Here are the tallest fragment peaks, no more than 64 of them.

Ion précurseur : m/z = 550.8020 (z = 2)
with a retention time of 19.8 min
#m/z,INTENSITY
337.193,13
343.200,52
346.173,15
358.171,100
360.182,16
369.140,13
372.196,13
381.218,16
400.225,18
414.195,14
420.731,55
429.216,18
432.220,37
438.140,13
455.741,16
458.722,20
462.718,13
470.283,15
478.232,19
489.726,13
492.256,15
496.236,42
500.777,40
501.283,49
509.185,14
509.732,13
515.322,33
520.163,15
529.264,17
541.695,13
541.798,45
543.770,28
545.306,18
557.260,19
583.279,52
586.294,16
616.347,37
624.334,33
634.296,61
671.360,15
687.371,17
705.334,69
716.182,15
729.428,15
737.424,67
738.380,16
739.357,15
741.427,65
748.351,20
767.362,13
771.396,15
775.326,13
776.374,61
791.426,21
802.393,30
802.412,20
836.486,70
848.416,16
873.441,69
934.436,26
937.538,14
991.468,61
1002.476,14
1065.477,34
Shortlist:
1. YTVLKDAYK - near certain, 99%
Modified residues: none
Intensity explained: 19%
Protein match: CTP synthase (pyrG, B8GW64)
Location: 304-312
Organism: Caulobacter vibrioides
Peaks accounted for:
346.173,b3-H2O
381.218,y3
478.232,y4-H2O
496.236,y4
541.798,prec-H2O++
624.334,y5
737.424,y6
791.426,b7
836.486,y7
937.538,y8

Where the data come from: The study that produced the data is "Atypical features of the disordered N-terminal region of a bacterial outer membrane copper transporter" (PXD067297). The biological source of the sample is Caulobacter vibrioides NA1000. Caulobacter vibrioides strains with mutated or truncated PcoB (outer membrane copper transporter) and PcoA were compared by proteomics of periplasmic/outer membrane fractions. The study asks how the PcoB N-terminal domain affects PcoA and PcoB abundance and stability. Recorded for this sample: strain: NA1000; medium: PYE. The peptides come from proteins digested with trypsin. Which instrument? timsTOF Pro.